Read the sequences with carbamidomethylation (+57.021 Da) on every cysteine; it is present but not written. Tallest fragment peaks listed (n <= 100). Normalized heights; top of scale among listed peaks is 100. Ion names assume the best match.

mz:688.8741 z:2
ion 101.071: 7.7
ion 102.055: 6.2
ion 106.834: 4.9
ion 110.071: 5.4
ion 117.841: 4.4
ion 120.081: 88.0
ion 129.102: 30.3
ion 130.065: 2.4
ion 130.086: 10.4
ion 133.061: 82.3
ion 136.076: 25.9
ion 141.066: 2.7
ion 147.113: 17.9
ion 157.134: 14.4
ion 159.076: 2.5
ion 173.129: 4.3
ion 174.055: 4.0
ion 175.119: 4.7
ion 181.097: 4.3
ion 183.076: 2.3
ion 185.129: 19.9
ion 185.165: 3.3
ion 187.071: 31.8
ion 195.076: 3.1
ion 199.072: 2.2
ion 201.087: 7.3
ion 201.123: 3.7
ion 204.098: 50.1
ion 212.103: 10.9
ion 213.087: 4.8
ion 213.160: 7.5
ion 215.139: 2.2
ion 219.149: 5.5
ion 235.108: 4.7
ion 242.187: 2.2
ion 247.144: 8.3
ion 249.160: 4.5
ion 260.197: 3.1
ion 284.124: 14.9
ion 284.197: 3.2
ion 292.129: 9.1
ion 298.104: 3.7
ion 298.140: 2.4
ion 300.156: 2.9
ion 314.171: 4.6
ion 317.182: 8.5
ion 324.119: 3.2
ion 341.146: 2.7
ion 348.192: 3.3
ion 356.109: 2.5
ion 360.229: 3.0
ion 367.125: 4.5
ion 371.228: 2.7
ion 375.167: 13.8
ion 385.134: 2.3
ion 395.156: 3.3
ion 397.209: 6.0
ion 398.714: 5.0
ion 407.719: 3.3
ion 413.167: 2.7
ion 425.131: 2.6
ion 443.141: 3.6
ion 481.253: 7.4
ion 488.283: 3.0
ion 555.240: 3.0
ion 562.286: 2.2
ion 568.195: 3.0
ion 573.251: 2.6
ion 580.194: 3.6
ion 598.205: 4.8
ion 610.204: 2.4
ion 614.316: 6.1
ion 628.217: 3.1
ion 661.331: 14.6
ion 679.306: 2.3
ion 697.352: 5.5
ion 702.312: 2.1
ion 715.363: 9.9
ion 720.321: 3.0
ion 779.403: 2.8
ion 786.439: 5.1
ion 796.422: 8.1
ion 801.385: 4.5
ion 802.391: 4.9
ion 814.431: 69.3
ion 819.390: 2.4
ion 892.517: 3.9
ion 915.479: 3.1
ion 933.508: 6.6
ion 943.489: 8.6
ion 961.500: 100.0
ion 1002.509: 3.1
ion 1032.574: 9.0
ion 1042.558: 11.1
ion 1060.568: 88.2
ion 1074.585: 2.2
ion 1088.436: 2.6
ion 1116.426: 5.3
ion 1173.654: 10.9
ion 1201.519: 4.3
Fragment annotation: 133.061 [y(1)] | 204.098 [y(2)] | 317.182 [y(3)] | 242.187 [b(2)] | 371.228 [b(3)] | 614.316 [b(5)] | 715.363 [b(6)] | 814.431 [b(7)] | 407.719 [b(7)²⁺] | 961.500 [b(8)] | 481.253 [b(8)²⁺] | 1060.568 [b(9)] | 1173.654 [b(10)] | 187.071 [y(2)-NH3] | 300.156 [y(3)-NH3] | 697.352 [b(6)-H2O] | 796.422 [b(7)-H2O] | 398.714 [b(7)-H2O²⁺] | 943.489 [b(8)-H2O] | 1042.558 [b(9)-H2O] | 786.439 [a(7)] | 933.508 [a(8)] | 1032.574 [a(9)] | 157.134 [internal LA-CO] | 173.129 [internal TV-CO] | 185.129 [internal LA] | 185.165 [internal VL-CO] | 201.123 [internal TV] | 213.160 [internal VL] | 219.149 [internal VF-CO] | 247.144 [internal VF] | 284.197 [internal VLA] | 348.192 [internal TVF] | 360.229 [internal FVL] | 101.071 [Imm-Q] | 102.055 [Imm-E] | 120.081 [Imm-F]
Proposed sequence: KLEQDTVFVLAN
Estimated confidence: confident, 99%
Elemental formula: C62H101N15O20; Calculated mass: 1375.7347 Da; Error: -0.8 ppm; Bond coverage: 9 of 11; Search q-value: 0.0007; Neutral mass: 1375.734 Da; Specificity: one end was not made by the enzyme

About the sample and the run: The sample was taken from Mus musculus. Aged female mice were fed a high-fat diet with angiotensin II infusion to model HFpEF, then treated with semaglutide, vehicle or pair feeding, and compared with chow controls. Left ventricle and plasma proteomes were measured. Sample details: material: blood plasma. The protein sample was treated with trypsin for digestion. Fragmentation: HCD.